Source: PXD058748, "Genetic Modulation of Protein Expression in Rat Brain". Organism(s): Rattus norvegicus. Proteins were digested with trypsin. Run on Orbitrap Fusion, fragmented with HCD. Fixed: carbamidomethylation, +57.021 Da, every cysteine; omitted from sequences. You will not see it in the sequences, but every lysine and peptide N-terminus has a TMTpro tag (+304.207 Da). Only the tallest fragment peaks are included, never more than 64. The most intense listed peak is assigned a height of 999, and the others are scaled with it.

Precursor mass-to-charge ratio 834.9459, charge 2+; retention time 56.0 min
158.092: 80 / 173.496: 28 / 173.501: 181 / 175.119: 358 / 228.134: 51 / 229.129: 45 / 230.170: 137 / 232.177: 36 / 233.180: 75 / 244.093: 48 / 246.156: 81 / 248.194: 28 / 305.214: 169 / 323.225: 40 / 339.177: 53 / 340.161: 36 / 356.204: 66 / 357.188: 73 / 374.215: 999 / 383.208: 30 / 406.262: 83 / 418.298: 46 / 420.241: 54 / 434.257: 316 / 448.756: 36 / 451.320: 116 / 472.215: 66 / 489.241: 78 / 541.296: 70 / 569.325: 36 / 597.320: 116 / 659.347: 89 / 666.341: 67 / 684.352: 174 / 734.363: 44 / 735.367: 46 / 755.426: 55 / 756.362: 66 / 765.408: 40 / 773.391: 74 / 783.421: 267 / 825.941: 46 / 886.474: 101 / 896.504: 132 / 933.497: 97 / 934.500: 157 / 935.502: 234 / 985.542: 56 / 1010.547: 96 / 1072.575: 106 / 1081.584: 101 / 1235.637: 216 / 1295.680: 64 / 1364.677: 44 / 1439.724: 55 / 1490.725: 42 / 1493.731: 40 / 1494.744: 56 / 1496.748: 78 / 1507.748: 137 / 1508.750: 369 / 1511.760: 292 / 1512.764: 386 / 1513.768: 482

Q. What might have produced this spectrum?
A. EYSVLNAVDQAR (confidence 99%)

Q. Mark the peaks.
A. 158.092 [y1-17] | 175.119 [y1] | 228.134 [LN internal] | 229.129 [y2-17] | 244.093 [DQ internal] | 246.156 [y2] | 305.214 [tag ion] | 356.204 [y3-18] | 357.188 [y3-17] | 374.215 [y3] | 406.262 [a1] | 434.257 [b1] | 472.215 [y4-17] | 489.241 [y4] | 569.325 [a2] | 597.320 [b2] | 659.347 [y6] | 666.341 [b3-18] | 684.352 [b3] | 755.426 [a4] | 756.362 [y7-17] | 765.408 [b4-18] | 773.391 [y7] | 783.421 [b4] | 825.941 [precursor-18^2+] | 886.474 [y8] | 896.504 [b5] | 985.542 [y9] | 1010.547 [b6] | 1072.575 [y10] | 1081.584 [b7] | 1235.637 [y11] | 1295.680 [b9]

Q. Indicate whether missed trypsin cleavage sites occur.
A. Zero missed sites.

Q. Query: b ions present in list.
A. b1, b2, b3, b4, b5, b6, b7 and b9.

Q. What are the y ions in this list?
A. y1, y2, y3, y4, y6, y7, y8, y9, y10 and y11.

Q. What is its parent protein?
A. Utrophin (Utrn, G3V7L1), residues 2600 to 2611.